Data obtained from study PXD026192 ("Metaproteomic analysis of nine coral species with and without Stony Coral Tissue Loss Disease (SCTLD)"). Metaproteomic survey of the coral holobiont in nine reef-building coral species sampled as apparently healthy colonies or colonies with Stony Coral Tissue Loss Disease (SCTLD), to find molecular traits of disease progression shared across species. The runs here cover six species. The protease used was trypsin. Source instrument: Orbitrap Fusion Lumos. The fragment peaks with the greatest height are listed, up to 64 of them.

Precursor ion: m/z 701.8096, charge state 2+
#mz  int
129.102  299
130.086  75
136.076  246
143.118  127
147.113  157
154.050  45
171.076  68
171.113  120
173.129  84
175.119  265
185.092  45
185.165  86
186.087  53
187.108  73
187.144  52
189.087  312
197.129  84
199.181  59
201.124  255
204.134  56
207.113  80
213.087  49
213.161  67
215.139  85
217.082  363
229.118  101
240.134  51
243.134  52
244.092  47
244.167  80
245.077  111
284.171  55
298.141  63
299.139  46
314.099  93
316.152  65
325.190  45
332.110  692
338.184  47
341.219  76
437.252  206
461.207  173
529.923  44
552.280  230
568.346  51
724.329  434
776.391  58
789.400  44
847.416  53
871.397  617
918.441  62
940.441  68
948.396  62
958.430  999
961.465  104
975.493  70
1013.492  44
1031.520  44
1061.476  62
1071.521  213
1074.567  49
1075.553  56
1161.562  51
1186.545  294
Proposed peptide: SEDLSFGN(+0.98)DVYR - very high
Modified residues: deamidation on N8 | Calculated monoisotopic mass: 1401.6048 Da | Error: -0.1 ppm | Intensity explained: 64% | Observed mass: 1401.605 Da | Stretches of unproven order: S1-E2, G7-N8
Annotation: imm(Y) (136.076), LS-CO internal (173.129), y1+ (175.119), a2+ (189.087), LS internal (201.124), b2+ (217.082), DL internal (229.118), ED internal (245.077), DLS-H2O internal (298.141), b3-H2O+ (314.099), DLS internal (316.152), b3+ (332.110), y2+ (338.184), y3+ (437.252), y4+ (552.280), y6+ (724.329), y7+ (871.397), y8+ (958.430), y9+ (1071.521), y10+ (1186.545)